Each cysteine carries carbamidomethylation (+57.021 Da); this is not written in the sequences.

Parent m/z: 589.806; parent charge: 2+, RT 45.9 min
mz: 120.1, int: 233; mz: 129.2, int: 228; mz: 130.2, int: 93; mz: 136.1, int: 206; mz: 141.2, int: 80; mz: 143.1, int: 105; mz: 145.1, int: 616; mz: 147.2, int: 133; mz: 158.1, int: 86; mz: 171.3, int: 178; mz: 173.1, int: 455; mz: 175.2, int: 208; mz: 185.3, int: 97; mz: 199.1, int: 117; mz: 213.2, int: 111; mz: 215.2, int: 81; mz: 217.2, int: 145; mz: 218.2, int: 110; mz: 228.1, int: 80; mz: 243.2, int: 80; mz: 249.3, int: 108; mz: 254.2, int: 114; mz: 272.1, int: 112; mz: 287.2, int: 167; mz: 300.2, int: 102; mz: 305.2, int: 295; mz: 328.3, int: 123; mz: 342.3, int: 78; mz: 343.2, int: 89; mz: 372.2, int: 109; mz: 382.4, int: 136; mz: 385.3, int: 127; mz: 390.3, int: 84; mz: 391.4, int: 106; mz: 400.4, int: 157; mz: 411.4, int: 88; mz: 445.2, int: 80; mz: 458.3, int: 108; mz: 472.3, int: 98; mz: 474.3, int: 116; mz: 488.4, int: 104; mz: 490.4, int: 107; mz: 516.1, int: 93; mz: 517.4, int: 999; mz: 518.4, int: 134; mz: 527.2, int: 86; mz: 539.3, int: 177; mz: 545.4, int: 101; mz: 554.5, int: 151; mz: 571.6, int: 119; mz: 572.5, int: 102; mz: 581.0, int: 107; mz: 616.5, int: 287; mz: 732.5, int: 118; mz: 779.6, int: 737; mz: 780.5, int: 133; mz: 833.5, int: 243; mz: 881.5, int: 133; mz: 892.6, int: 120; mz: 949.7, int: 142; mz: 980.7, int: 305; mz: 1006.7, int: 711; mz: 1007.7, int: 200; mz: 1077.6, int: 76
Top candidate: TAGGLYVPDSAK
ID confidence: 0.99
Bonds covered: 9 of 11 | From protein: Co-chaperonin GroES (groES, Q9RWR0) | Precursor neutral mass: 1177.597 Da
Fragment ions: 129.2 = y(1)-H2O | 136.1 = Imm-Y | 145.1 = a(2) | 147.2 = y(1) | 173.1 = b(2) | 287.2 = b(4) | 305.2 = y(3) | 382.4 = b(5)-H2O | 400.4 = b(5) | 517.4 = y(5) | 518.4 = y(5) 13C | 545.4 = b(6)-H2O | 581.0 = p-H2O++ | 616.5 = y(6) | 779.6 = y(7) | 780.5 = y(7) 13C | 892.6 = y(8) | 949.7 = y(9) | 1006.7 = y(10) | 1007.7 = y(10) 13C | 1077.6 = y(11)

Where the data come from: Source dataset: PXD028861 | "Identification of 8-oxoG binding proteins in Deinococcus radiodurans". The sample was taken from Deinococcus radiodurans R1 = ATCC 13939 = DSM 20539. The protease here was trypsin. Fragmented using HCD. Fragments were measured at unit resolution, so match them within 0.5 m/z.